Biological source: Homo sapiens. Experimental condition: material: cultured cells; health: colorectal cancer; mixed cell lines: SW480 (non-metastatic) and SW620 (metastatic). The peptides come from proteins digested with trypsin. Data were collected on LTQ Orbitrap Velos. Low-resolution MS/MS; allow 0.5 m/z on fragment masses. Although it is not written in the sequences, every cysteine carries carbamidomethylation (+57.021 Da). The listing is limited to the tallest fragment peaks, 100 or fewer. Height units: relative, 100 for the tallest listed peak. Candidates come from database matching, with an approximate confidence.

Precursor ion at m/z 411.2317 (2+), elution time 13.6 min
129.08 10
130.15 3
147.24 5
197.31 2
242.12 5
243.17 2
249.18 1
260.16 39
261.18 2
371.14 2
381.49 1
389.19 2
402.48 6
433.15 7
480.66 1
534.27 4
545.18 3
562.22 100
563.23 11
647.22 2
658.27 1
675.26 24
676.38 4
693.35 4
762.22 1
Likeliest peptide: KDGNFLK, moderate
Fragment annotation:
y1-H2O	129.08
y1	147.24
y2-H2O	242.12
y2	260.16
y3-H2O	389.19
a5	534.27
b5-NH3	545.18
b5	562.22
b5 iso1	563.23
a6	647.22
b6-NH3	658.27
b6	675.26
y6	693.35